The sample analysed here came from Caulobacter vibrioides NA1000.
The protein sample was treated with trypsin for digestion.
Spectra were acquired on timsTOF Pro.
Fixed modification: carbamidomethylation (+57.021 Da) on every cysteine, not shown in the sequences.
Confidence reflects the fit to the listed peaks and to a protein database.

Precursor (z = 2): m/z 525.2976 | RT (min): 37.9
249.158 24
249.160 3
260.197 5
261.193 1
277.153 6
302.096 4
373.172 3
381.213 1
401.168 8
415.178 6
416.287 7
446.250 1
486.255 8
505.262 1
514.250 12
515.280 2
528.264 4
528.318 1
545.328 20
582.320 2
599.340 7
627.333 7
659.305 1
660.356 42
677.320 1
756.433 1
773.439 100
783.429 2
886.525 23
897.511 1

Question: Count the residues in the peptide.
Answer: Residues: 9.

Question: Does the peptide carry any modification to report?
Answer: No, nothing to report.

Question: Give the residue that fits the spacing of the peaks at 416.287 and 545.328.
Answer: Here the gap is 129.041, a match for glutamate (E) with its residue mass of 129.043.

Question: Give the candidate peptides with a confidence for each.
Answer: YLLDEGVLK
Confidence: 99%
Next best: none

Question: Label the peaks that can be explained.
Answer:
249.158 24 ?
249.160 3 a2
260.197 5 y2
261.193 1 ?
277.153 6 b2
302.096 4 int. DEG
373.172 3 ?
381.213 1 ?
401.168 8 int. DEGV
415.178 6 int. LDEG
416.287 7 y4
446.250 1 ?
486.255 8 ?
505.262 1 b4
514.250 12 ?
515.280 2 ?
528.264 4 ?
528.318 1 ?
545.328 20 y5
582.320 2 ?
599.340 7 ?
627.333 7 ?
659.305 1 ?
660.356 42 y6
677.320 1 ?
756.433 1 ?
773.439 100 y7
783.429 2 ?
886.525 23 y8
897.511 1 ?

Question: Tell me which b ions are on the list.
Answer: b2 and b4.

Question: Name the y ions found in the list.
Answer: y2, y4, y5, y6, y7 and y8.

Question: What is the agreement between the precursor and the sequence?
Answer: The error is +0.2 ppm relative to the theoretical m/z of 525.2975.